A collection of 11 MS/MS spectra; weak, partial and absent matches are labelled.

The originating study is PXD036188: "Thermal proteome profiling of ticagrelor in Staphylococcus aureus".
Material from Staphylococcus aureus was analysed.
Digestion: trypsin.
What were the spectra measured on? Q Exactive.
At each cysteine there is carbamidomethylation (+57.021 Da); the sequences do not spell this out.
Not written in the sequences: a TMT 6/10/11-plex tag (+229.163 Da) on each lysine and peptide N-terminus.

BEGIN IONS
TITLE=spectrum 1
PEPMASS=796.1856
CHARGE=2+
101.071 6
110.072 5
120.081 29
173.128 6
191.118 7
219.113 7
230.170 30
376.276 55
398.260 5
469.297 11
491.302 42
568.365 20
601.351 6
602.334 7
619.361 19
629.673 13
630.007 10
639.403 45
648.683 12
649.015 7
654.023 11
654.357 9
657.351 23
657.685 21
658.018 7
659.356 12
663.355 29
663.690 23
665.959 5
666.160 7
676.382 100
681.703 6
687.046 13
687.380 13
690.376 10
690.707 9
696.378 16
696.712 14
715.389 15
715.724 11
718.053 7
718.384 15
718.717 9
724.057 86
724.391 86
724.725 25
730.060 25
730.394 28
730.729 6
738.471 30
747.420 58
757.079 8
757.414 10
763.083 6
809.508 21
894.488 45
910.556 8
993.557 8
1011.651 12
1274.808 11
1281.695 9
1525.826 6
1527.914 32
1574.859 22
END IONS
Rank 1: no confident match
Neutral mass: 1590.357 Da

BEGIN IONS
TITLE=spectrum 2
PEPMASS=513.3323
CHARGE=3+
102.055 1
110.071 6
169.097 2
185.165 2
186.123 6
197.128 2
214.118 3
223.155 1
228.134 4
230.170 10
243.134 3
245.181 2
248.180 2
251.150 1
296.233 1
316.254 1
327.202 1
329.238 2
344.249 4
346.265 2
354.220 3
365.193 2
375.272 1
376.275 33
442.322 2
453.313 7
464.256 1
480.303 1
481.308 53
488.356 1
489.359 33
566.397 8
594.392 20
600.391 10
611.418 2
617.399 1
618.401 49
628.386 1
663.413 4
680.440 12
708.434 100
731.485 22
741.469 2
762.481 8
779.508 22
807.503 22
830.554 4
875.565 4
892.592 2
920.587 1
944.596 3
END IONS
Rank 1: GYKLEIK
ID confidence: 30%
Neutral mass: 1536.975 Da
Fragment annotation:
102.055,imm. E
230.170,intact tag
245.181,y2++
376.275,y1+
489.359,y2+
600.391,y3-H2O+
617.399,y6-H2O++
618.401,y3+
731.485,y4+
920.587,b4+

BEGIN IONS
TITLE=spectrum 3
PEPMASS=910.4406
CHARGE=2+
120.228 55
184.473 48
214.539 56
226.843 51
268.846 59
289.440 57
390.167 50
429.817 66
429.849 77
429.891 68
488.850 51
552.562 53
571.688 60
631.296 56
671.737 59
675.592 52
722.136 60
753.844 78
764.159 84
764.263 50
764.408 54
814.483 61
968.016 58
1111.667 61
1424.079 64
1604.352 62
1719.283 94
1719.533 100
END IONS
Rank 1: not identified
Neutral mass: 1818.867 Da

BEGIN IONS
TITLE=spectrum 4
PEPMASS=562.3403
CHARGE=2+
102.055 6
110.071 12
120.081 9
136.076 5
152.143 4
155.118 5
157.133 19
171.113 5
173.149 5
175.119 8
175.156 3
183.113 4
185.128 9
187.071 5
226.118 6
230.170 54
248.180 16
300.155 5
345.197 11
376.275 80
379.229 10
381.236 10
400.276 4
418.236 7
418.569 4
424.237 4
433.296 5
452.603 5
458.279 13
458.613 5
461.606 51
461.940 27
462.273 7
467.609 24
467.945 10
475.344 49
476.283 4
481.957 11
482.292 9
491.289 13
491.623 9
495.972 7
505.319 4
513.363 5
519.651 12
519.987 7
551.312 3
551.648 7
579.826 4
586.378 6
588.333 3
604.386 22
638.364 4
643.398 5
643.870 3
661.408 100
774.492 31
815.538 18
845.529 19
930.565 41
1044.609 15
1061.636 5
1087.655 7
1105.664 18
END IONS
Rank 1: unassigned
Neutral mass: 1122.666 Da

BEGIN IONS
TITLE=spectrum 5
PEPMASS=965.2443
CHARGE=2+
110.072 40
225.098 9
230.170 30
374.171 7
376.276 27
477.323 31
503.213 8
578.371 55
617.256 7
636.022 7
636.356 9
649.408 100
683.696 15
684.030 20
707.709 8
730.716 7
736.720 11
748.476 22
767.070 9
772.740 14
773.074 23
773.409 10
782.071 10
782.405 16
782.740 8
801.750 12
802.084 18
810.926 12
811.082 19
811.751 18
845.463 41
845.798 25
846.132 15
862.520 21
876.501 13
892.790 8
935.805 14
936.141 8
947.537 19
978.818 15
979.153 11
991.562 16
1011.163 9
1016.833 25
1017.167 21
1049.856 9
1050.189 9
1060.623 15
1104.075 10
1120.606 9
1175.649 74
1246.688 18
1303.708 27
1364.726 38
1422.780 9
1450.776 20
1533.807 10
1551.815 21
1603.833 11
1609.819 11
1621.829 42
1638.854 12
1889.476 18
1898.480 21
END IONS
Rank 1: not identified
Neutral mass: 1928.474 Da

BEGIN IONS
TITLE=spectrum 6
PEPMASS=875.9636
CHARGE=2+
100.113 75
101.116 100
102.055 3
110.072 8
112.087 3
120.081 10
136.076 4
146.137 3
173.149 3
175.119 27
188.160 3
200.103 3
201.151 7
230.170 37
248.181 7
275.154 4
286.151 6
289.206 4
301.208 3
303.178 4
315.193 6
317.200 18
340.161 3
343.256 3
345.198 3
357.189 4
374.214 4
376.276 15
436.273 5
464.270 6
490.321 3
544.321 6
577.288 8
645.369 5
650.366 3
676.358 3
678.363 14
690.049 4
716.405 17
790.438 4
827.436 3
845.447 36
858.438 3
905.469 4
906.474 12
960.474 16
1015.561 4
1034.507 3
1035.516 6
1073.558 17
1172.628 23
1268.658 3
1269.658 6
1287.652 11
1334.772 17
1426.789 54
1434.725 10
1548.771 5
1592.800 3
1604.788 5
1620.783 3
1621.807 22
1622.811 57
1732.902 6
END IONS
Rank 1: unidentified
Neutral mass: 1749.913 Da

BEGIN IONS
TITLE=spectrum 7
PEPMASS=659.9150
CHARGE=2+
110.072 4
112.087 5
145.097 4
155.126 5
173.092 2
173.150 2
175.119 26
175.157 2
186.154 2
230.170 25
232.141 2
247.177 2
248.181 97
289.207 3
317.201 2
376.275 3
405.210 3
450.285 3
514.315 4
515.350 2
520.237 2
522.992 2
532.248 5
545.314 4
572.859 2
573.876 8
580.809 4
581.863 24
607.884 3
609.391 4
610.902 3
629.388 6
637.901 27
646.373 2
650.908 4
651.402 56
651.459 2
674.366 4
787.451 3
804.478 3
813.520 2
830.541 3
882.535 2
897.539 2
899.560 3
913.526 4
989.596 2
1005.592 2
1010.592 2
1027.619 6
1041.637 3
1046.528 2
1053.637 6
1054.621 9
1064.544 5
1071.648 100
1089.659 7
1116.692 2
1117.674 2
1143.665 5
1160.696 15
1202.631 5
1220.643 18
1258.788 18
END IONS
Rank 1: TASGQLKR
ID confidence: 65%
Neutral mass: 1317.815 Da
Fragment annotation:
112.087,imm. R-NH3
175.119,y1+
230.170,intact tag
450.285,y6-H2O++
515.350,y2-NH3+
572.859,b7++
646.373,a5+
650.908,p-H2O++
651.402,p-NH3++
674.366,b5+
787.451,b6+
813.520,y5-NH3+
830.541,y5+
899.560,y6-H2O+

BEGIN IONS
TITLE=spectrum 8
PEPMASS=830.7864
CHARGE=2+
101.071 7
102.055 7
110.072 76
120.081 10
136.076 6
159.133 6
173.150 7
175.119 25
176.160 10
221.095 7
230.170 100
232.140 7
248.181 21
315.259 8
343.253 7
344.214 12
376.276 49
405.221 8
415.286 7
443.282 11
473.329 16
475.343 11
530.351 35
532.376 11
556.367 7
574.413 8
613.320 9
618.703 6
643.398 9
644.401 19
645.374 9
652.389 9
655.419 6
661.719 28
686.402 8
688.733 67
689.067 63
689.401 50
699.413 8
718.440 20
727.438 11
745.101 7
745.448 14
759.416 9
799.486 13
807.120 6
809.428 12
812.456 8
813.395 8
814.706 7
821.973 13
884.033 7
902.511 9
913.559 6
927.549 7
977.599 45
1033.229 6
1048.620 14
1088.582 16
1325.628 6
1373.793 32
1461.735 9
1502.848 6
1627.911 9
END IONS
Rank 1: unknown
Neutral mass: 1659.558 Da

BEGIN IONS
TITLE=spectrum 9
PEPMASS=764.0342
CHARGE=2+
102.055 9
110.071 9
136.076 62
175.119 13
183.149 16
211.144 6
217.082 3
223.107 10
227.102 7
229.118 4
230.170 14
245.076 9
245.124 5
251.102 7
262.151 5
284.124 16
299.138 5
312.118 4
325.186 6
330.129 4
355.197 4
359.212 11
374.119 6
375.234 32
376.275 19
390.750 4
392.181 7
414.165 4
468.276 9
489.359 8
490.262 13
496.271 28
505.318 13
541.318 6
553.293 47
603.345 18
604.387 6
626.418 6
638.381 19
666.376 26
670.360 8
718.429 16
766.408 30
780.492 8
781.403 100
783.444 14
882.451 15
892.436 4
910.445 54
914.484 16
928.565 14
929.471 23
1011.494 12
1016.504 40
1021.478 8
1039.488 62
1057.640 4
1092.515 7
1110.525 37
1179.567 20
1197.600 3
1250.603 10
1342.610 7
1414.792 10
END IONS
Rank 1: unknown
Neutral mass: 1526.054 Da

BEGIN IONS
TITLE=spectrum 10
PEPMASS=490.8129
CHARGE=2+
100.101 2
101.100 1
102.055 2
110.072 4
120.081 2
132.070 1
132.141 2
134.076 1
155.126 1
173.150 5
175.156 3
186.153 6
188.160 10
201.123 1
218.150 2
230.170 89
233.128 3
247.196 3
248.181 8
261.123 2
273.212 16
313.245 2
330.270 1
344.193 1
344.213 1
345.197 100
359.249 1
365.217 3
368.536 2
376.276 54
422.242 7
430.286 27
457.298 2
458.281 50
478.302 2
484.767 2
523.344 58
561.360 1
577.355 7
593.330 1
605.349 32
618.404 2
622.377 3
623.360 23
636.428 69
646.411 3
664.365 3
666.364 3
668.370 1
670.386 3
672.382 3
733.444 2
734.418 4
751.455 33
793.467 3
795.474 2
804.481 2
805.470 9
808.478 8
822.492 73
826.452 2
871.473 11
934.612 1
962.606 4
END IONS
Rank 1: unidentified
Neutral mass: 979.611 Da

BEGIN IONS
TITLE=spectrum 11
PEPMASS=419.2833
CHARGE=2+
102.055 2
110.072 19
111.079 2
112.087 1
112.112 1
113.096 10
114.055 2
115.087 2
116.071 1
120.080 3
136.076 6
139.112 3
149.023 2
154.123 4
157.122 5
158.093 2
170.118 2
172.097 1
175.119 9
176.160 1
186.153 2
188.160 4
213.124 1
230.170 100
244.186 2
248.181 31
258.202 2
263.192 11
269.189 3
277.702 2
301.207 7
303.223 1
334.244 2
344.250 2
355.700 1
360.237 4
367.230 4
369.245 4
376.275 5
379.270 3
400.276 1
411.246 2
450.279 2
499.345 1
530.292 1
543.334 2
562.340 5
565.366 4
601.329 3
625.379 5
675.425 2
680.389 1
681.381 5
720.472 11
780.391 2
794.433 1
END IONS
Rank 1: no peptide assigned
Neutral mass: 836.552 Da